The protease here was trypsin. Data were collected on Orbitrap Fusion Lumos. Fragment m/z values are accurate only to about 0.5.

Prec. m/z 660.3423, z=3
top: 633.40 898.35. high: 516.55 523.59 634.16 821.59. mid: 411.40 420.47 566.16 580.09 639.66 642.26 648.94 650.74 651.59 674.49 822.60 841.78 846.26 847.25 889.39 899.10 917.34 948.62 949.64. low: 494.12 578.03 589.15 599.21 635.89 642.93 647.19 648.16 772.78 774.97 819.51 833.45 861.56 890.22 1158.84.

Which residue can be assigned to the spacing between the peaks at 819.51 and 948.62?
Gap 129.11: glutamate (E), residue mass 129.04.

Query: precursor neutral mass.
It is 1978.005 Da, since (m/z − 1.00728) × 3 gives that value.

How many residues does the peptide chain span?
Length: 17 residues.

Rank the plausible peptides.
ALIDKYDEPIFNENAVK - 0.99

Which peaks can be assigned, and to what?
674.49 y6; 821.59 y7; 411.40 y7 2+; 516.55 y9 2+; 841.78 y14 2+; 898.35 y15 2+; 599.21 y15 3+; 819.51 b7; 948.62 b8; 523.59 b9 2+; 1158.84 b10; 580.09 b10 2+; 917.34 b16 2+; 822.60 y7 iso1; 949.64 b8 iso1